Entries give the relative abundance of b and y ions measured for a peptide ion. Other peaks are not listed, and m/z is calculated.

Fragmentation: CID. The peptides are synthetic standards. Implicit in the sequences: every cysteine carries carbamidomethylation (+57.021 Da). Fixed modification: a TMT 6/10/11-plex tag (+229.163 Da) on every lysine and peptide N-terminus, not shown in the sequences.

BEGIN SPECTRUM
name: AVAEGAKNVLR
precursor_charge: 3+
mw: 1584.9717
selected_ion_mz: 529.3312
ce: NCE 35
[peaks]
{175.119, 13.2} y1
{288.203, 2.9} y2
{301.207, 10.3} b1
{387.271, 2.9} y3
{400.276, 11.8} b2
{429.790, 2.9} y5^2
{465.308, 2.9} y6^2
{471.313, 11.8} b3
{493.819, 67.6} y7^2
{501.314, 4.4} y4
{543.340, 17.7} b7^2
{558.340, 2.9} y8^2
{593.859, 17.7} y9^2
{600.355, 79.4} b4
{643.393, 27.9} y10^2
{649.895, 66.2} b9^2
{657.377, 4.4} b5
{706.437, 100.0} b10^2
{728.414, 2.9} b6
{986.631, 1.5} y7
END SPECTRUM

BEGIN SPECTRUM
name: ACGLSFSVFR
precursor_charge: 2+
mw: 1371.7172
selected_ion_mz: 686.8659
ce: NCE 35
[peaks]
{301.207, 42.0} b1
{322.187, 13.0} y2
{421.256, 9.0} y3
{461.238, 31.0} b2
{508.288, 16.0} y4
{518.259, 41.0} b3
{536.766, 1.0} y9^2
{631.344, 97.0} b4
{655.356, 27.0} y5
{718.376, 75.0} b5
{742.388, 55.0} y6
{855.472, 18.0} y7
{865.444, 41.0} b6
{912.494, 63.0} y8
{952.476, 95.0} b7
{1051.544, 70.0} b8
{1072.524, 100.0} y9
{1198.613, 58.0} b9
END SPECTRUM

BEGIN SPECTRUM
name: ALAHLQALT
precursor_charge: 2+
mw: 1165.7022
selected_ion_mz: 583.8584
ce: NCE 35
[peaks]
{311.697, 4.0} b4^2
{368.239, 3.0} b5^2
{377.216, 2.0} y7^2
{414.291, 1.0} b2
{432.245, 31.0} y4
{467.787, 100.0} b7^2
{485.328, 2.0} b3
{524.329, 63.0} b8^2
{622.387, 5.0} b4
{735.471, 6.0} b5
END SPECTRUM

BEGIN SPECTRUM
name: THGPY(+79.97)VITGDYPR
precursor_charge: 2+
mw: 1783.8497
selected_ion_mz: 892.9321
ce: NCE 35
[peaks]
{272.172, 5.0} y2
{331.218, 13.0} b1
{411.211, 1.0} y7^2
{435.235, 87.0} y3
{460.745, 3.0} y8^2
{468.277, 26.0} b2
{482.728, 2.0} b6^2
{525.298, 16.0} b3
{539.270, 5.0} b7^2
{550.262, 5.0} y4
{582.260, 1.0} y9^2
{607.283, 17.0} y5
{618.305, 4.0} b9^2
{622.351, 2.0} b4
{630.787, 3.0} y10^2
{659.297, 5.0} y11^2
{675.818, 8.0} b10^2
{708.331, 16.0} y6
{727.827, 19.0} y12^2
{757.350, 8.0} b11^2
{805.876, 14.0} b12^2
{821.415, 29.0} y7
{865.381, 37.0} b5
{920.484, 6.0} y8
{964.449, 9.0} b6
{1077.533, 12.0} b7
{1163.513, 7.0} y9
{1235.602, 3.0} b9
{1260.566, 27.0} y10
{1317.588, 57.0} y11
{1350.629, 100.0} b10
{1454.646, 20.0} y12
{1513.693, 19.0} b11
{1610.745, 3.0} b12
END SPECTRUM

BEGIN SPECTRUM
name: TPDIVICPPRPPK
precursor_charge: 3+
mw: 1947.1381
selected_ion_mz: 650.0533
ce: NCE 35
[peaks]
{285.694, 1.0} y3^2
{331.218, 20.0} b1
{376.276, 15.0} y1
{460.798, 12.0} y6^2
{473.328, 2.0} y2
{540.813, 6.0} y7^2
{543.298, 31.0} b3
{570.381, 15.0} y3
{597.355, 12.0} y8^2
{656.382, 4.0} b4
{689.889, 15.0} b10^2
{703.431, 80.0} y10^2
{755.450, 7.0} b5
{760.945, 3.0} y11^2
{786.942, 1.0} b12^2
{809.471, 100.0} y12^2
{823.535, 3.0} y5
{868.534, 5.0} b6
{920.588, 15.0} y6
{1028.565, 5.0} b7
{1080.619, 7.0} y7
{1193.703, 5.0} y8
END SPECTRUM

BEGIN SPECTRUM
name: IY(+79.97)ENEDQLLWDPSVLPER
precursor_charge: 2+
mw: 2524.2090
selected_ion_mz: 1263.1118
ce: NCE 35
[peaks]
{401.214, 3.0} y3
{514.298, 5.0} y4
{586.284, 2.0} b2
{613.367, 1.0} y5
{700.399, 4.0} y6
{715.327, 4.0} b3
{784.409, 1.0} y13^2
{797.452, 100.0} y7
{829.369, 3.0} b4
{848.931, 2.0} y14^2
{905.952, 2.0} y15^2
{912.479, 9.0} y8
{958.412, 5.0} b5
{970.473, 4.0} y16^2
{1073.439, 22.0} b6
{1091.988, 5.0} y17^2
{1098.558, 11.0} y9
{1201.498, 17.0} b7
{1211.642, 8.0} y10
{1314.582, 8.0} b8
{1324.726, 2.0} y11
{1427.666, 9.0} b9
{1452.785, 7.0} y12
{1567.812, 2.0} y13
{1613.745, 9.0} b10
{1696.854, 2.0} y14
{1728.772, 50.0} b11
{1810.897, 3.0} y15
END SPECTRUM

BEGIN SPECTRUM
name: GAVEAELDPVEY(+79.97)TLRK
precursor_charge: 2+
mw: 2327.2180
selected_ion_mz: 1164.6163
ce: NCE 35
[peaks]
{358.229, 1.0} b2
{376.276, 2.0} y1
{457.297, 4.0} b3
{586.340, 10.0} b4
{645.461, 1.0} y3
{657.377, 6.0} b5
{786.419, 12.0} b6
{871.950, 2.0} y12^2
{899.504, 9.0} b7
{976.982, 2.0} b15^2
{986.005, 3.0} y14^2
{989.538, 5.0} y5
{1014.531, 100.0} b8
{1021.524, 2.0} y15^2
{1111.583, 4.0} b9
{1118.581, 5.0} y6
{1210.652, 2.0} b10
{1217.649, 13.0} y7
{1314.702, 59.0} y8
{1339.694, 4.0} b11
{1429.729, 5.0} y9
{1542.813, 4.0} y10
{1742.893, 2.0} y12
{1952.957, 1.0} b15
END SPECTRUM

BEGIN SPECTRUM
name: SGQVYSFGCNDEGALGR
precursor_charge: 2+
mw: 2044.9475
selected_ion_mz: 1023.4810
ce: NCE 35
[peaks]
{317.202, 4.0} b1
{345.224, 3.0} y3
{374.224, 6.0} b2
{416.262, 2.0} y4
{473.283, 36.0} y5
{502.282, 44.0} b3
{601.351, 38.0} b4
{602.326, 100.0} y6
{717.353, 7.0} y7
{723.309, 2.0} y13^2
{764.414, 47.0} b5
{831.396, 6.0} y8
{851.446, 20.0} b6
{991.426, 25.0} y9
{998.514, 21.0} b7
{1048.448, 28.0} y10
{1055.536, 9.0} b8
{1195.516, 13.0} y11
{1215.567, 4.0} b9
{1282.548, 36.0} y12
{1329.609, 5.0} b10
{1444.636, 72.0} b11
{1445.611, 94.0} y13
{1544.680, 16.0} y14
{1573.679, 20.0} b12
{1630.701, 2.0} b13
{1672.738, 4.0} y15
{1701.738, 6.0} b14
{1729.760, 8.0} y16
{1814.822, 3.0} b15
{1871.843, 7.0} b16
END SPECTRUM

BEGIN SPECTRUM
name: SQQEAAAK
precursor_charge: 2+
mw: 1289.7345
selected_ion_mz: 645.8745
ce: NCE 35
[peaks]
{317.202, 31.0} b1
{376.276, 78.0} y1
{423.748, 2.0} y6^2
{445.261, 44.0} b2
{447.313, 71.0} y2
{518.350, 67.0} y3
{573.319, 65.0} b3
{589.387, 100.0} y4
{702.362, 89.0} b4
{718.430, 51.0} y5
{773.399, 76.0} b5
{844.436, 65.0} b6
{846.488, 37.0} y6
{915.473, 43.0} b7
{974.547, 32.0} y7
END SPECTRUM

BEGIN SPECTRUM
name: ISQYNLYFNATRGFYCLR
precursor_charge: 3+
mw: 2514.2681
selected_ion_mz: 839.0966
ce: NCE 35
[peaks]
{343.254, 18.1} b1
{430.286, 5.6} b2
{448.234, 4.2} y3
{536.771, 1.4} y8^2
{558.345, 18.1} b3
{572.290, 4.2} y9^2
{611.297, 5.6} y4
{702.846, 4.2} y11^2
{721.408, 13.9} b4
{758.365, 6.9} y5
{815.387, 34.7} y6
{835.451, 2.8} b5
{850.952, 9.7} b12^2
{879.462, 4.2} b13^2
{897.941, 4.2} y14^2
{948.535, 29.2} b6
{952.996, 20.8} b14^2
{971.488, 2.8} y7
{979.473, 13.9} y15^2
{1034.528, 25.0} b15^2
{1043.502, 9.7} y16^2
{1072.536, 1.4} y8
{1087.018, 100.0} y17^2
{1111.599, 15.3} b7
{1114.543, 34.7} b16^2
{1143.573, 29.2} y9
{1171.085, 16.7} b17^2
{1258.667, 5.6} b8
{1372.710, 5.6} b9
{1443.747, 2.8} b10
END SPECTRUM

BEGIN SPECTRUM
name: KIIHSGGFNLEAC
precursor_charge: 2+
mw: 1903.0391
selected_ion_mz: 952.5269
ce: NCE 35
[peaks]
{547.858, 2.0} b6^2
{576.369, 5.0} b7^2
{587.428, 10.0} b1
{649.903, 10.0} b8^2
{700.512, 11.0} b2
{706.924, 32.0} b9^2
{763.466, 24.0} b10^2
{810.345, 2.0} y7
{813.596, 24.0} b3
{827.988, 100.0} b11^2
{863.506, 71.0} b12^2
{867.367, 2.0} y8
{1037.687, 5.0} b5
{1091.458, 7.0} y10
{1094.709, 2.0} b6
{1151.730, 2.0} b7
{1204.542, 3.0} y11
{1298.798, 3.0} b8
{1317.626, 2.0} y12
{1412.841, 1.0} b9
END SPECTRUM